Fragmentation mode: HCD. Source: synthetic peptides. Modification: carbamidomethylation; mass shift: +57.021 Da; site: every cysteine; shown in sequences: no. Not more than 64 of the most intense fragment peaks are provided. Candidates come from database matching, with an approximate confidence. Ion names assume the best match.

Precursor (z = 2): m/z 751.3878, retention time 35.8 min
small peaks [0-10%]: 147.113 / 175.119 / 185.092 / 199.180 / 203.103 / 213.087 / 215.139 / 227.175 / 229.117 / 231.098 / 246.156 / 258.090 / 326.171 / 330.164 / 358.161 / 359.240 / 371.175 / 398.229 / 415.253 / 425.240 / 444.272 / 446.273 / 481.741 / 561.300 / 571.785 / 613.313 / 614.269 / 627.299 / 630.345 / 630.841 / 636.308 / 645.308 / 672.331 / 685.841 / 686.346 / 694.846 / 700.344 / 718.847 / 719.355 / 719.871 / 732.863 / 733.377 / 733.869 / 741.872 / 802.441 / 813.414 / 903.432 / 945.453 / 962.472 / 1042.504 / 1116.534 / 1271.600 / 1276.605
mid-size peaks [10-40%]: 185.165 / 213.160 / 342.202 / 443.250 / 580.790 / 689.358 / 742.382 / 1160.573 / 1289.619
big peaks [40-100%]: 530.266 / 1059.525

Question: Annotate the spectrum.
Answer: y1 at 175.119, y2 at 246.156, y3 at 359.240, y4 at 446.273, y5 at 561.300, y6 at 689.358, y7 at 802.441, y8 at 962.472, y8(2+) at 481.741, y9 at 1059.525, y9(2+) at 530.266, y10 at 1160.573, y10(2+) at 580.790, y11 at 1289.619, y11(2+) at 645.308, y12(2+) at 694.846, b2 at 213.160, b3 at 342.202, b4 at 443.250, b7 at 813.414, y6-NH3 at 672.331, y8-NH3 at 945.453, y9-NH3 at 1042.504, y10-H2O(2+) at 571.785, y11-H2O at 1271.600, y11-H2O(2+) at 636.308, y12-H2O(2+) at 685.841, b4-H2O at 425.240, a2 at 185.165, a4 at 415.253, precursor-H2O(2+) at 742.382, int ET-CO at 203.103, int ET-H2O at 213.087, int VE at 229.117, int ET at 231.098, int PC at 258.090, int VET at 330.164, int PCI at 371.175, y12-H2O(2+) M+1 at 686.346

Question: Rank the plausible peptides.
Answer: {"LVETPCIQDSLAR": "almost certain"}

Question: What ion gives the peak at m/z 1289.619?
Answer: m/z 1289.619 represents y11, namely the last 11 residues (ETPCIQDSLAR), charge 1+.

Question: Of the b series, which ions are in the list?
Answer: b2, b3, b4 and b7.

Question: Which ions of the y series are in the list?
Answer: y1, y2, y3, y4, y5, y6, y7, y8, y9, y10, y11 and y12.

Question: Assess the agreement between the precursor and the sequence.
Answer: The expected m/z is 751.3876, making the error +0.3 ppm.